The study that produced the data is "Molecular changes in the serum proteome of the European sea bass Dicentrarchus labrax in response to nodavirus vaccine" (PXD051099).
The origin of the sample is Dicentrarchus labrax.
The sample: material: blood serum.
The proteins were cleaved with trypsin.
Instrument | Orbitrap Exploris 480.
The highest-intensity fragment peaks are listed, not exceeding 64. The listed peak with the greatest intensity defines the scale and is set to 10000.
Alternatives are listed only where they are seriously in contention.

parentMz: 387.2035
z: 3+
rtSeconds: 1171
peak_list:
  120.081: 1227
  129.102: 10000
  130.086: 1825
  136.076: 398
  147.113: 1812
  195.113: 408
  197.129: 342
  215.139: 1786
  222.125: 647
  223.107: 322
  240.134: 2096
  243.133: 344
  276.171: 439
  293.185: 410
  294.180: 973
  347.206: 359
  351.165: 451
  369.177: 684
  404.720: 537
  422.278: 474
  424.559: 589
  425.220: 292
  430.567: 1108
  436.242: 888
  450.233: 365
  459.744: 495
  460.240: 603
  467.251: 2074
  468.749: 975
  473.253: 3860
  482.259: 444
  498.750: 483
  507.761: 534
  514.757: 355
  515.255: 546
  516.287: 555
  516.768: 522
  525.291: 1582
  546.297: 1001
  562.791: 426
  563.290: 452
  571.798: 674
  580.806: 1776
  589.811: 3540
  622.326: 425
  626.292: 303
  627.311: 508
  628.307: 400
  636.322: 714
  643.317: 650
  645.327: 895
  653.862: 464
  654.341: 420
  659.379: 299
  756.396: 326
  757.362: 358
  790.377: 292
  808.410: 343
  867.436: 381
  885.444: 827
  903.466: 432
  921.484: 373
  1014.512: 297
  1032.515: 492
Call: IEEELGDKAR
Estimated confidence: high
Could also be: none
Bond coverage: 3 of 9
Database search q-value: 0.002
Source protein: phosphopyruvate hydratase (eno1a, A0A8C4I1K9)
Protein's organism: Dicentrarchus labrax
Observed mass: 1158.589 Da
Order not fixed by the main ion series: I1-E2, G6-R10
Interpreted peaks: 546.297 y5, 659.379 y6, 243.133 b2, 450.233 y8-H2O(2+), 514.757 y9-H2O(2+), 515.255 y9-NH3(2+), 215.139 a2